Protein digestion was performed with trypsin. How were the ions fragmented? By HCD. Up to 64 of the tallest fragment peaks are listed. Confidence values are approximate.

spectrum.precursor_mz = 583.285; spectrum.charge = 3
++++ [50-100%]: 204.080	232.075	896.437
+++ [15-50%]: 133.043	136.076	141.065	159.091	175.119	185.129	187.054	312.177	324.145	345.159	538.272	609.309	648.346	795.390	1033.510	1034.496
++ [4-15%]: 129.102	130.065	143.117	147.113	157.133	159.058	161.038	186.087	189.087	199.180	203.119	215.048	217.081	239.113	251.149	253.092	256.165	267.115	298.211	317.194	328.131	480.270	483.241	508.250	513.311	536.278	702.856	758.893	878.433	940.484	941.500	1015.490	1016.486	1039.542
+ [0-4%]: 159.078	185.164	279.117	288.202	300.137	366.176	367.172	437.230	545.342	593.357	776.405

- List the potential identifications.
  C(cam)ALALWHTWAPEHR
Confidence: very high, 99%

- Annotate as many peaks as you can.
  a2 204.080
b2 232.075
y7 896.437
y6 795.390
y4 538.272
y2 312.177
y1 175.119
W immonium 159.091
y5 609.309
b3 345.159
a1 133.043
internal-WH 324.145
internal-AL 185.129
internal-AL-CO 157.133
y8-H2O++ 508.250
internal-HT 239.113
internal-ALA 256.165
y7-H2O 878.433
internal-LAL 298.211
y8-H2O iso1 1016.486
y12++ 758.893
y8-H2O 1015.490
internal-LWH 437.230

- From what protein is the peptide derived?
  Prolyl 3-hydroxylase 3 (P3H3, Q8IVL6), residues 667 to 680.

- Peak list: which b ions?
  b2 and b3.